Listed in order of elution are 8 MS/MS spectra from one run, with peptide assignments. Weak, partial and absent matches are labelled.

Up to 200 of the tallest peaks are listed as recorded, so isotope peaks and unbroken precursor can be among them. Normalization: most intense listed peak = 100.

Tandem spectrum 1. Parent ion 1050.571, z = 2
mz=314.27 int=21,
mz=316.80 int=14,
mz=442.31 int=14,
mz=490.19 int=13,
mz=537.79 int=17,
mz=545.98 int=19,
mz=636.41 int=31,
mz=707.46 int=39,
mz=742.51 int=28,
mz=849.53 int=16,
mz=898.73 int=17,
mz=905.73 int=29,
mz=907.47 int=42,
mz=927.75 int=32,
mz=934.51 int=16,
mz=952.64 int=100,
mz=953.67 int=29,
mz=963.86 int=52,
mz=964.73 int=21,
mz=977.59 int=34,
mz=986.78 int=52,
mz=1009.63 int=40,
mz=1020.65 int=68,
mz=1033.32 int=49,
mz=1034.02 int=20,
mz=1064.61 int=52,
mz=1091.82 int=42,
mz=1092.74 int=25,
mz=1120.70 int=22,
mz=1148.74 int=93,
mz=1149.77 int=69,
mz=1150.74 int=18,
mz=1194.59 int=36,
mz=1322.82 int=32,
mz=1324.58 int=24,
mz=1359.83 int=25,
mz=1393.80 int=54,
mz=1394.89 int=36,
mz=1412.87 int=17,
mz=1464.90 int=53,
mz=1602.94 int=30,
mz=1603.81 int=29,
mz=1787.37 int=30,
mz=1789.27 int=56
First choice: KK[Carbamidomethyl]GQHAAEIQPLAQSHATK (confidence 0.50) or KKGQH[Carbamidomethyl]AAEIQPLAQSHATK (confidence 0.20) or K[Carbamidomethyl]KGQHAAEIQPLAQSHATK (confidence 0.05)
The site of the modification is ambiguous.
Assigned peaks for the leading candidate: 952.64 (y(9)), 1148.74 (b(10)), 1149.77 (b(10)+i), 1020.65 (b(9)), 1393.80 (y(13)), 1464.90 (y(14)), 986.78 (y(18)^2), 907.47 (b(8)), 707.46 (b(6)), 1394.89 (y(13)+i), 977.59 (b(18)^2 or y(18)-H2O^2), 1322.82 (y(12)), 636.41 (b(5)), 953.67 (y(9)+i), 742.51 (y(7)), 1120.70 (a(10)), 314.27 (b(2)), 1412.87 (b(13)-NH3), 934.51 (y(9)-H2O)

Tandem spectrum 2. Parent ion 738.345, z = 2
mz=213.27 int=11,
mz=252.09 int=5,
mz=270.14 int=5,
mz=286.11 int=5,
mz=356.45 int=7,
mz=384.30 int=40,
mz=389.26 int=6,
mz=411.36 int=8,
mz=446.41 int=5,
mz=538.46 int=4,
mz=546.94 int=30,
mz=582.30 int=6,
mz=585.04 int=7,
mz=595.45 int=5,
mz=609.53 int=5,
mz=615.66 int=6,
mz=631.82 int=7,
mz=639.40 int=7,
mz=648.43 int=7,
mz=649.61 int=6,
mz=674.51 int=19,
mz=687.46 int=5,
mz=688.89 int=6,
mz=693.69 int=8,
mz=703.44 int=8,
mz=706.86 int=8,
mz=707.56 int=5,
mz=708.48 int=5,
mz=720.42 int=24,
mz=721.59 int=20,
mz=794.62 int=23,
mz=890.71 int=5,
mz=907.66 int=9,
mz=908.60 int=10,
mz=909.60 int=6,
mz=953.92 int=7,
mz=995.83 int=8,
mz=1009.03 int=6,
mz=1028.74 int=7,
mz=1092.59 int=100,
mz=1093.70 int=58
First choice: VLGNPSNEEM[Oxidation]NAK[Carbamidomethyl] (confidence 0.30) or VLGNPSNEE[Carbamidomethyl]M[Oxidation]NAK (confidence 0.20) or VLGNPSNE[Carbamidomethyl]EM[Oxidation]NAK (confidence 0.20)
The site of the modification is ambiguous.
Assigned peaks for the leading candidate: 1092.59 (y(9)), 1093.70 (y(9)+i), 384.30 (b(4)), 546.94 (y(9)^2), 794.62 (y(6) or b(8)-NH3), 213.27 (b(2)), 908.60 (y(7)), 356.45 (a(4)), 648.43 (y(5)-NH3), 389.26 (y(3)), 909.60 (y(7)+i), 688.89 (y(12)^2), 270.14 (b(3)), 252.09 (b(3)-H2O)

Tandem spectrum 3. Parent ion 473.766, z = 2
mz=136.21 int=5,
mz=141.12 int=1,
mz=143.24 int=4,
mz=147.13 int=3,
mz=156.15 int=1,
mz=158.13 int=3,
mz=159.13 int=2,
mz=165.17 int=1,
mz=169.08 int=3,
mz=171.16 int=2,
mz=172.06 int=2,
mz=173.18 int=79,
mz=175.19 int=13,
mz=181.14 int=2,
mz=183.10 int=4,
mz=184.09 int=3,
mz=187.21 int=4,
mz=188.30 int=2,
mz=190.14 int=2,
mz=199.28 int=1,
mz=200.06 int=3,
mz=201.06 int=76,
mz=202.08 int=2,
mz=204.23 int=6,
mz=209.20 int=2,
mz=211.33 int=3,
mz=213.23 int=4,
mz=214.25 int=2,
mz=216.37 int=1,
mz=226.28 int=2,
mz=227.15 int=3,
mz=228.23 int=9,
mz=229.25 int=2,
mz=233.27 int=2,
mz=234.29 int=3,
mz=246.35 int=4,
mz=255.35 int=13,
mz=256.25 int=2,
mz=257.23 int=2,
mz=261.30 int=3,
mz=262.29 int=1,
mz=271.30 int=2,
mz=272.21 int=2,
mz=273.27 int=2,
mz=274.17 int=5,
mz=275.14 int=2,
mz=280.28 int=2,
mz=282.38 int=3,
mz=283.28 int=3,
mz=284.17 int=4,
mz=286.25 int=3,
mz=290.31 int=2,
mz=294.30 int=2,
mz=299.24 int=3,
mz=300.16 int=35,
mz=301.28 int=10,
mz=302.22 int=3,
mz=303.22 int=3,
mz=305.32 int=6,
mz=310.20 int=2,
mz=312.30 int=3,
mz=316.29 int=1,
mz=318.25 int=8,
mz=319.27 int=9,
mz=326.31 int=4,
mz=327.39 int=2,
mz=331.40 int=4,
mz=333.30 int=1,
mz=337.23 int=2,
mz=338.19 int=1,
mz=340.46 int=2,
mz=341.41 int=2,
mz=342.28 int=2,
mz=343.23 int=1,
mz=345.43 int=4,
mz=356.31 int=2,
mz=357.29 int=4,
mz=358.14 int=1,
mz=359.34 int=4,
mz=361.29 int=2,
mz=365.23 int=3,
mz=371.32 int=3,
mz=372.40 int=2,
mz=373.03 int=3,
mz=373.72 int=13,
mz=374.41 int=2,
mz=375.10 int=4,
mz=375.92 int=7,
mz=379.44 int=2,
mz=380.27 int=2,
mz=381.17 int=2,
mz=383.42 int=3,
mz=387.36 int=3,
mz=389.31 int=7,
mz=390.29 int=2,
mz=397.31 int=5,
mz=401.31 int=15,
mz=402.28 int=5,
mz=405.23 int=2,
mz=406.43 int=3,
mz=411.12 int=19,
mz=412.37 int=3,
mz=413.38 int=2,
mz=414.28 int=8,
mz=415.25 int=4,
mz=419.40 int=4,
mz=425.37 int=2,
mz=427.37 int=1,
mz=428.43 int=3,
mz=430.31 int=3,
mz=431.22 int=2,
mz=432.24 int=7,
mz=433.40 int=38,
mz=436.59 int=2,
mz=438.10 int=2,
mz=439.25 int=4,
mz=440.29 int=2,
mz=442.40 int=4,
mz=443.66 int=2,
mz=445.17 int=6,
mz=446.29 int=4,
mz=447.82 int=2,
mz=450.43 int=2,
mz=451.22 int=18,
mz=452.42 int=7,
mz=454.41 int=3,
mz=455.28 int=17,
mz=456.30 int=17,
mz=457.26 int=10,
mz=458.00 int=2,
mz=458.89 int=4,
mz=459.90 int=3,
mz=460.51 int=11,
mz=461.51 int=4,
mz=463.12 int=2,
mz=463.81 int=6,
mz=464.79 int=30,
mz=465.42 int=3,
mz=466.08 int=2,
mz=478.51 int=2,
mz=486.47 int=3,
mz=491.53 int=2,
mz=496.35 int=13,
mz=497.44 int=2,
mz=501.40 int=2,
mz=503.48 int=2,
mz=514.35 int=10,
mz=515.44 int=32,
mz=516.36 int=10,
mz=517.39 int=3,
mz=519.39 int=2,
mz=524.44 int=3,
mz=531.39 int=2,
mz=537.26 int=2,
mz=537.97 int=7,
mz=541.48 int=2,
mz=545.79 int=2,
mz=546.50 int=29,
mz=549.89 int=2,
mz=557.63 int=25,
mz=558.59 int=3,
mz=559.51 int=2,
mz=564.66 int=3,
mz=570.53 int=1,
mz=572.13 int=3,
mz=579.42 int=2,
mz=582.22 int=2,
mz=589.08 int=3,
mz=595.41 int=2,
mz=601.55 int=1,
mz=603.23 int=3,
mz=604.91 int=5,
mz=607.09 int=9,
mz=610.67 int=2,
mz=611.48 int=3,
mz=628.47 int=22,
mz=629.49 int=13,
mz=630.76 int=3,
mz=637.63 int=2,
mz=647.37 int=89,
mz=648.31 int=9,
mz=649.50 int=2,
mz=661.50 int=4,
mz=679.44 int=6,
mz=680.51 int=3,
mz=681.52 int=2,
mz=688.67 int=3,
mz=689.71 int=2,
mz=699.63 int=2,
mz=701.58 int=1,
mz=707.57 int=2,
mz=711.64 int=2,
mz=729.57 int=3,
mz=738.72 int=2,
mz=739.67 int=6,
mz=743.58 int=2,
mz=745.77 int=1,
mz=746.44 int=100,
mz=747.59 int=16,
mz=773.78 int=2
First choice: SLVTLDGGK[Carbamidomethyl] (confidence 0.70)
Assigned peaks: 746.44 (y(7)), 647.37 (y(6)), 173.18 (a(2)), 201.06 (b(2)), 433.40 (y(4)), 300.16 (b(3)), 464.79 (precursor-H2O^2), 546.50 (y(5)), 747.59 (y(7)+i), 401.31 (b(4)), 496.35 (b(5)-H2O), 373.72 (y(7)^2), 514.35 (b(5)), 648.31 (y(6)+i), 318.25 (y(3)), 204.23 (y(1)), 402.28 (b(4)+i), 497.44 (b(5)-H2O+i)

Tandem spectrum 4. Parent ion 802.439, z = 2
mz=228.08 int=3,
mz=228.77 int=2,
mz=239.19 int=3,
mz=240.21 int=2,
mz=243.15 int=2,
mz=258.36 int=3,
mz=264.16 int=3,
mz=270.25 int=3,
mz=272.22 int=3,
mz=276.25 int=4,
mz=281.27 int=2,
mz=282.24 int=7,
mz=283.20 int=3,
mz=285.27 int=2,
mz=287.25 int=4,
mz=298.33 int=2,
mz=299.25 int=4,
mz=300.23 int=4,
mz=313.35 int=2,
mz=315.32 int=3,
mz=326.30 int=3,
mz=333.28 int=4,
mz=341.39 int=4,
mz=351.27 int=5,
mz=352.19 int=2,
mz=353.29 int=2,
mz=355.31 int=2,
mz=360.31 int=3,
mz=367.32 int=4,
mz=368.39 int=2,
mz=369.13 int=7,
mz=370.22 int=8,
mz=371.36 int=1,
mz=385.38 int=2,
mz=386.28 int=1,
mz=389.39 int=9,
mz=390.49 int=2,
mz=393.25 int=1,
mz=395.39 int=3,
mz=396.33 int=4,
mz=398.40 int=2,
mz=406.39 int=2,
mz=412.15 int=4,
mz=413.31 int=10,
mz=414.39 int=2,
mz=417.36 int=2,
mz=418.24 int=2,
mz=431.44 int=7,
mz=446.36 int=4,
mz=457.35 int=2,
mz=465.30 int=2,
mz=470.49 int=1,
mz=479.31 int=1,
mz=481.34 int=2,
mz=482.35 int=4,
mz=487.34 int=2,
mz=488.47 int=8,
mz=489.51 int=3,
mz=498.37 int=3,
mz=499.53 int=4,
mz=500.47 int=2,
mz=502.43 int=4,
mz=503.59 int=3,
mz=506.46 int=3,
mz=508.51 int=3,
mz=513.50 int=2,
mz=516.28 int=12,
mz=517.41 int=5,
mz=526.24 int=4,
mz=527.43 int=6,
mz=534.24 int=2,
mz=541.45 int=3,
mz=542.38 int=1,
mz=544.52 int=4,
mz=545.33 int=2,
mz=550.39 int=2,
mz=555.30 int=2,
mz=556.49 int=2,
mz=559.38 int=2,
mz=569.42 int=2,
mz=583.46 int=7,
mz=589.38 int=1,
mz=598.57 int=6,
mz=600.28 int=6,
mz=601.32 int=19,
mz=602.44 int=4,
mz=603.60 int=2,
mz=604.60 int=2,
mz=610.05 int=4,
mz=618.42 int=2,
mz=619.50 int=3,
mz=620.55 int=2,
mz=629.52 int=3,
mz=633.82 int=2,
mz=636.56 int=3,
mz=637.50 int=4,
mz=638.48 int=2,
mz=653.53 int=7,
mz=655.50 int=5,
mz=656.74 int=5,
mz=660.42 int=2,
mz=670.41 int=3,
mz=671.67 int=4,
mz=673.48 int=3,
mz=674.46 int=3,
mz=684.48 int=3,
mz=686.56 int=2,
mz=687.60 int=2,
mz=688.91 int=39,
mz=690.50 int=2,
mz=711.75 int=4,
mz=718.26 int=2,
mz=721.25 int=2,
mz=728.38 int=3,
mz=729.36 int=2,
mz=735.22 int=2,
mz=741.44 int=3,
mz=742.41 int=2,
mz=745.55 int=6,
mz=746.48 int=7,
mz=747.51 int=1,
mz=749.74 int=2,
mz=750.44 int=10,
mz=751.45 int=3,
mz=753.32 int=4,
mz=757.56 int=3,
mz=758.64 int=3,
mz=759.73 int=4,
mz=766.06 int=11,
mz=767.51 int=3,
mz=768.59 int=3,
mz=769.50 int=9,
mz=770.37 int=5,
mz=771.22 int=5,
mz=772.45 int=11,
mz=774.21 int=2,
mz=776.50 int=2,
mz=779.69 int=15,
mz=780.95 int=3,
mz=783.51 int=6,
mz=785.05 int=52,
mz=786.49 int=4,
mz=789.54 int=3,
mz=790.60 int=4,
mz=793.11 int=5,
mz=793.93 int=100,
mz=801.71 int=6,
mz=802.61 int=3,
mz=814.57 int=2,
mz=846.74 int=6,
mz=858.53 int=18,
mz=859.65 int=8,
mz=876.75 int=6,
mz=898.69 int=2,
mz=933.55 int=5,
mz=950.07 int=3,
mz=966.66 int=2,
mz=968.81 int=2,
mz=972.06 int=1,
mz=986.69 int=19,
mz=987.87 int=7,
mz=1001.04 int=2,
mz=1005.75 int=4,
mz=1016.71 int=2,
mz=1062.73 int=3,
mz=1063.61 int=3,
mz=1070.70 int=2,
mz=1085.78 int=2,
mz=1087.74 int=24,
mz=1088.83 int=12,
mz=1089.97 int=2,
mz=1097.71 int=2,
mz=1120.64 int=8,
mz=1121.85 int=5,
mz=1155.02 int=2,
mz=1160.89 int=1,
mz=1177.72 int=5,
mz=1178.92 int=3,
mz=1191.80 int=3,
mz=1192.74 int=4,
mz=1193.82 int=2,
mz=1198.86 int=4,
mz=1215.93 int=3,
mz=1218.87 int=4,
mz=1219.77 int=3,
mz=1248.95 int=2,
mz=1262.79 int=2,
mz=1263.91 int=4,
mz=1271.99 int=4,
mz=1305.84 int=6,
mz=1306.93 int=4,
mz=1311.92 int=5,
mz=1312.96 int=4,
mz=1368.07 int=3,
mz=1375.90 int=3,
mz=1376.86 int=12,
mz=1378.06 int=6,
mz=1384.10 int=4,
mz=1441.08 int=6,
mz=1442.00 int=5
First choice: QVASMTK[Carbamidomethyl]PTTIIEK (confidence 0.55) or QVASMTKPTTIIE[Carbamidomethyl]K (confidence 0.10)
The site of the modification is ambiguous.
Assigned peaks for the leading candidate: 793.93 (precursor-H2O^2), 688.91 (y(12)^2), 1087.74 (y(9)), 986.69 (y(8)), 601.32 (b(6)-NH3), 1376.86 (y(12)), 1088.83 (y(9)+i), 389.39 (y(3)), 282.24 (b(3)-NH3), 987.87 (y(8)+i), 783.51 (y(7)-H2O), 1378.06 (y(12)+i), 1305.84 (y(11)), 502.43 (y(4)), 276.25 (y(2)), 602.44 (b(6)-NH3+i), 786.49 (b(7)-NH3), 1306.93 (y(11)+i), 299.25 (b(3)), 390.49 (y(3)+i)

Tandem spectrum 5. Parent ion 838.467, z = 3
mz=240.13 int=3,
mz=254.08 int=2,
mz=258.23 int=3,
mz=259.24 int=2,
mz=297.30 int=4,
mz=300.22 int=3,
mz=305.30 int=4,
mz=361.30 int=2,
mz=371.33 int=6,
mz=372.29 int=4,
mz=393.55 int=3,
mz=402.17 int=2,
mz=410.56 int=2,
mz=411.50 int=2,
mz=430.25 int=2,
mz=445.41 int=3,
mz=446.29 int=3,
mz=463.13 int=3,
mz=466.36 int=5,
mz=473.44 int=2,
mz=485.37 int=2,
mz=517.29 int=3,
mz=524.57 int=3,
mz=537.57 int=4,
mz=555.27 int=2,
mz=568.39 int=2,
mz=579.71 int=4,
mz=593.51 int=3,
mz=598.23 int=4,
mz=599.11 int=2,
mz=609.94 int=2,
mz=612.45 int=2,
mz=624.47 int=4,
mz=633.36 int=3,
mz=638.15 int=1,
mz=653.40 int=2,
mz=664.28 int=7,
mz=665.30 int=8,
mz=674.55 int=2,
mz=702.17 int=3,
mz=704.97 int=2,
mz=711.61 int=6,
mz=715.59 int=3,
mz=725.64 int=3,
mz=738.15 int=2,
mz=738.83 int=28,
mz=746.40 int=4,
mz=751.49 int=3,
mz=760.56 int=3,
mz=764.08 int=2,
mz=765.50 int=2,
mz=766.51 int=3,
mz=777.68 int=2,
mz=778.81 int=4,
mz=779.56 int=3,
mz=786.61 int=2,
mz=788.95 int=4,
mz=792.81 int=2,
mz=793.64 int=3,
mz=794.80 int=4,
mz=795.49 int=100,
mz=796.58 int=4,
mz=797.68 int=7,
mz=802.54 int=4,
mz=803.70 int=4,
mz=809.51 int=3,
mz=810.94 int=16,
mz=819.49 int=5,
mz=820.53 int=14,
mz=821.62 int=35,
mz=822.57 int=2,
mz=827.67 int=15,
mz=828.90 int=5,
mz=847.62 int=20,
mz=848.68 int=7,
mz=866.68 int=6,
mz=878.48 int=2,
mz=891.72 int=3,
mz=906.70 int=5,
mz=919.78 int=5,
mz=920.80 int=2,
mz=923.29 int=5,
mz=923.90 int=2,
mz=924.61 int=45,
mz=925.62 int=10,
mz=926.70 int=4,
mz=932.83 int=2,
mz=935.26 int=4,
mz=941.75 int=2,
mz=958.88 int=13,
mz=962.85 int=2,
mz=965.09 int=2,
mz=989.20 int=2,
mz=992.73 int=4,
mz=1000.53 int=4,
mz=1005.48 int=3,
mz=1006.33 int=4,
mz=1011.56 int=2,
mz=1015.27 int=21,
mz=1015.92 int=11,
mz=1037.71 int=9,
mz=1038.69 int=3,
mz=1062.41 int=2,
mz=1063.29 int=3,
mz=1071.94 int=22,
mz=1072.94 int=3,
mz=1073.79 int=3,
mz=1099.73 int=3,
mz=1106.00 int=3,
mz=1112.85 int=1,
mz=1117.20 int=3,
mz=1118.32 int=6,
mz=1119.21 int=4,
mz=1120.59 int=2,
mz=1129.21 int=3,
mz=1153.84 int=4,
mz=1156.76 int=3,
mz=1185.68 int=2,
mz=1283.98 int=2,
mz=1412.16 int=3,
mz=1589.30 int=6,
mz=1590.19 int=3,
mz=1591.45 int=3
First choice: GTVIIIAN[Deamidated]HGDRIDIPPGAVLENK (confidence 0.40) or GTVIIIANHGDRIDIPPGAVLENK picked at isotope +1 (confidence 0.05) or GTVIIIANHGDR[Deamidated]IDIPPGAVLENK (confidence 0.05)
Assigned peaks for the leading candidate: 795.49 (b(15)^2), 924.61 (y(9)), 738.83 (b(14)^2), 1071.94 (y(20)^2), 1015.27 (y(19)^2), 827.67 (y(8)), 958.88 (y(18)^2), 925.62 (y(9)+i), 1037.71 (y(10)), 665.30 (b(20)-H2O^3), 797.68 (y(15)^2), 371.33 (b(4)), 711.61 (y(13)^2), 1038.69 (y(10)+i), 258.23 (b(3)), 485.37 (y(4)-H2O)

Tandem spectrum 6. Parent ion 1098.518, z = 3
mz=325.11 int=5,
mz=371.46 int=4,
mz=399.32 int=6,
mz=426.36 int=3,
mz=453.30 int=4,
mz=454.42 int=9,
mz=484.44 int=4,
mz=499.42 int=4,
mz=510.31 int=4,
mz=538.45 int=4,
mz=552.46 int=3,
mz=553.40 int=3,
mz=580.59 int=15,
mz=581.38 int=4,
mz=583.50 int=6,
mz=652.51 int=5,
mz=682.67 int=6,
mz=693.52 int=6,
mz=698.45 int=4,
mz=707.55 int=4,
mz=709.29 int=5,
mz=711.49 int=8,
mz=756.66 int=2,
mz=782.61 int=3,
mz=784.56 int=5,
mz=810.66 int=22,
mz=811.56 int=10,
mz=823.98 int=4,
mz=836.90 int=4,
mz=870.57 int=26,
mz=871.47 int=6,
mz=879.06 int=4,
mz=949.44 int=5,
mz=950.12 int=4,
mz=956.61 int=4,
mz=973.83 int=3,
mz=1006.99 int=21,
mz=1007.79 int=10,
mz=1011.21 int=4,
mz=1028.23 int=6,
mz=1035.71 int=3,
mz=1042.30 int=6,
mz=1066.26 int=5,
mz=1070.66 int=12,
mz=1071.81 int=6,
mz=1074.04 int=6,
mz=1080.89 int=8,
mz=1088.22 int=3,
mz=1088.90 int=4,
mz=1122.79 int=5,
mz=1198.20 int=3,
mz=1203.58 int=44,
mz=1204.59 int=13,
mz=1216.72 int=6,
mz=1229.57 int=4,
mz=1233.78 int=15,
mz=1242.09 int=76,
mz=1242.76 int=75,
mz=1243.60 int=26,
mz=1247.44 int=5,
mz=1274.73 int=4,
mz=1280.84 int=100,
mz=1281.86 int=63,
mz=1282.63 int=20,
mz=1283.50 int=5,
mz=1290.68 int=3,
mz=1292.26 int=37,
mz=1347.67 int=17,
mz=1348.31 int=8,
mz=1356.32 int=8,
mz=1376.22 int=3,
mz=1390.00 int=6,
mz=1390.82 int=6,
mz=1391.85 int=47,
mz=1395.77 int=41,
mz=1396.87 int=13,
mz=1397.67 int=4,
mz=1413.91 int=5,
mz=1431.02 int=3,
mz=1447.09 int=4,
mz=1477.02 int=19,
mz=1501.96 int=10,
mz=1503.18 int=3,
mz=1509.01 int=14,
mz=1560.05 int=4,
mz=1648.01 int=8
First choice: LVEGLAQVPQGHC[Carbamidomethyl]EEHLDPLSIYC[Carbamidomethyl]EQ[Deamidated]DR (confidence 0.50) or LVEGLAQVPQ[Deamidated]GHC[Carbamidomethyl]EEHLDPLSIYC[Carbamidomethyl]EQDR (confidence 0.15) or LVEGLAQVPQGHC[Carbamidomethyl]EEHLDPLSIYC[Carbamidomethyl]EQDR picked at isotope +1 (confidence 0.15)
Assigned peaks for the leading candidate: 1242.76 (y(20)^2), 1391.85 (y(23)^2), 1203.58 (b(22)-H2O^2), 1292.26 (y(21)^2), 810.66 (b(8)), 1006.99 (b(18)^2), 1477.02 (y(25)^2), 1233.78 (y(20)-H2O^2), 811.56 (b(8)+i), 1501.96 (b(14)-NH3), 454.42 (b(9)^2), 711.49 (b(7)), 1648.01 (b(15)), 1356.32 (y(22)^2), 399.32 (b(4)), 583.50 (b(6)), 1390.00 (b(13)), 693.52 (b(7)-H2O), 1035.71 (b(10))

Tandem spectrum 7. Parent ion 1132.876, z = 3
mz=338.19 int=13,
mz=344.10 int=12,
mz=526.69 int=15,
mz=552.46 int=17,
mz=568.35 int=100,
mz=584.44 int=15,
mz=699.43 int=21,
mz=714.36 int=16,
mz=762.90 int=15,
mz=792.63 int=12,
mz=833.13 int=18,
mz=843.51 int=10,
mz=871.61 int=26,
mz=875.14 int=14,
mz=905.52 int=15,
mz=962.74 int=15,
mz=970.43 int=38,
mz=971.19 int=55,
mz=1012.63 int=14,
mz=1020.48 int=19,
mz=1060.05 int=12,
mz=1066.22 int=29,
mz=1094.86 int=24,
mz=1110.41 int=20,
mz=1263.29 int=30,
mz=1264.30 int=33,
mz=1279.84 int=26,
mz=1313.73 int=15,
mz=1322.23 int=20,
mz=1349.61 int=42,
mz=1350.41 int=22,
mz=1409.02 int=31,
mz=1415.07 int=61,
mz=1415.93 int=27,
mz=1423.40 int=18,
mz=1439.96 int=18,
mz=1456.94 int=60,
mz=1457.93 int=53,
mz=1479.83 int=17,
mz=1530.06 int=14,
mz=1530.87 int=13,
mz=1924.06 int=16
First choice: SLHTLFGDKLC[Carbamidomethyl]AIPNLREN[Deamidated]YGELADC[Carbamidomethyl]C[Carbamidomethyl]TK (confidence 0.45) or SLHTLFGDKLC[Carbamidomethyl]AIPN[Deamidated]LRENYGELADC[Carbamidomethyl]C[Carbamidomethyl]TK (confidence 0.25)
The site of the modification is ambiguous.
Assigned peaks for the leading candidate: 568.35 (y(4)), 1415.07 (b(25)^2), 1456.94 (b(13)), 971.19 (y(16)^2), 1457.93 (b(13)+i), 1349.61 (y(23)^2), 871.61 (b(8)), 1094.86 (b(10)-H2O), 699.43 (b(6)), 1322.23 (b(23)^2), 1423.40 (y(24)^2), 1439.96 (b(13)-NH3), 552.46 (b(5)), 1479.83 (y(25)^2), 338.19 (b(3))

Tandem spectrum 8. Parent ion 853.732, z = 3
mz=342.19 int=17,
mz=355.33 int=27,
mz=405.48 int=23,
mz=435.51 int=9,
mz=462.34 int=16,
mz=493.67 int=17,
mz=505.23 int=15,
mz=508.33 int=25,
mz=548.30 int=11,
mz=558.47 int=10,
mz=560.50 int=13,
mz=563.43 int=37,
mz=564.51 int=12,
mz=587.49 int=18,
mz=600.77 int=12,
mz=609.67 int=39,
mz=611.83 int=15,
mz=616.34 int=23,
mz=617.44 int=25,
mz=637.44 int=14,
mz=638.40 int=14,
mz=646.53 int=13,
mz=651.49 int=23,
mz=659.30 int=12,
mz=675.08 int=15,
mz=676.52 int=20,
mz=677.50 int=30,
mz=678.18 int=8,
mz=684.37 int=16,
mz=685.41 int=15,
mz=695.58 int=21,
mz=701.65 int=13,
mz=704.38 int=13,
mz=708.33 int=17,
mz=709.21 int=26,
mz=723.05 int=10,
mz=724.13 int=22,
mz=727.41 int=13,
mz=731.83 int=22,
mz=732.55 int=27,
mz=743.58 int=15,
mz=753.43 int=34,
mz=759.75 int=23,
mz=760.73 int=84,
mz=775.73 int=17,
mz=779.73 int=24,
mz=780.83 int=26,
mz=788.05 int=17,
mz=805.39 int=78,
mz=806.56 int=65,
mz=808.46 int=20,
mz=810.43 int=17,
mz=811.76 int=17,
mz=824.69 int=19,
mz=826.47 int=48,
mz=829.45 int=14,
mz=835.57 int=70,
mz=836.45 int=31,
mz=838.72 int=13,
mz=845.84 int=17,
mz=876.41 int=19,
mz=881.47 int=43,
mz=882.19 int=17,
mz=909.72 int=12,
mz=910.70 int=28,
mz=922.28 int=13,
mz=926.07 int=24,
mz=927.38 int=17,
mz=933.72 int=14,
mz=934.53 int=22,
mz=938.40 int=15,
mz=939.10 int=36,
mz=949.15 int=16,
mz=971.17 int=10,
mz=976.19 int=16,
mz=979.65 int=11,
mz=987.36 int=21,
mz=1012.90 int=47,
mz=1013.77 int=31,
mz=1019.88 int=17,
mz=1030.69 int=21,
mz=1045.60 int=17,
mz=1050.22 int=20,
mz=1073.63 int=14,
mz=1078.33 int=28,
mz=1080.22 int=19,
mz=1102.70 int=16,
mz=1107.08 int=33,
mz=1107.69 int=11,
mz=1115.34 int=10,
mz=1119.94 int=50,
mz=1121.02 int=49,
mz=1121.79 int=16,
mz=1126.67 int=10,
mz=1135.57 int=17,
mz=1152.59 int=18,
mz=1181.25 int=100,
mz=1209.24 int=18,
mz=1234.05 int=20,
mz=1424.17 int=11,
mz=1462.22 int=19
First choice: AAFDMFDADGGGD[Carbamidomethyl]ISVKELGTVMR (confidence 0.40) or AAFDMFDAD[Carbamidomethyl]GGGDISVKELGTVMR (confidence 0.30)
The site of the modification is ambiguous.
Assigned peaks for the leading candidate: 805.39 (y(7)), 1119.94 (y(10)), 1012.90 (y(19)^2), 881.47 (y(17)^2), 563.43 (y(5)), 939.10 (y(18)^2), 1078.33 (y(20)^2 or b(21)^2), 405.48 (y(3) or b(4)), 731.83 (y(13)^2), 676.52 (y(6)), 1209.24 (y(22)^2), 1135.57 (y(21)^2), 1102.70 (y(10)-NH3), 933.72 (y(8)), 564.51 (y(5)+i)

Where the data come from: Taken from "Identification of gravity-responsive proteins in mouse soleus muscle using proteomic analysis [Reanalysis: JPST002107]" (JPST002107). The sample was obtained from Mus musculus. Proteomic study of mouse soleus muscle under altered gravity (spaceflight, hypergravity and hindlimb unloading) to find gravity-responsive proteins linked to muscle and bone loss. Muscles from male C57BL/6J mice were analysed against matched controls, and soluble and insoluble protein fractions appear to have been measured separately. Proteins were cut into peptides with trypsin. Mass spectrometer: LTQ Orbitrap Elite. Fragmentation method: CID. Fragment tolerance: 0.5 m/z.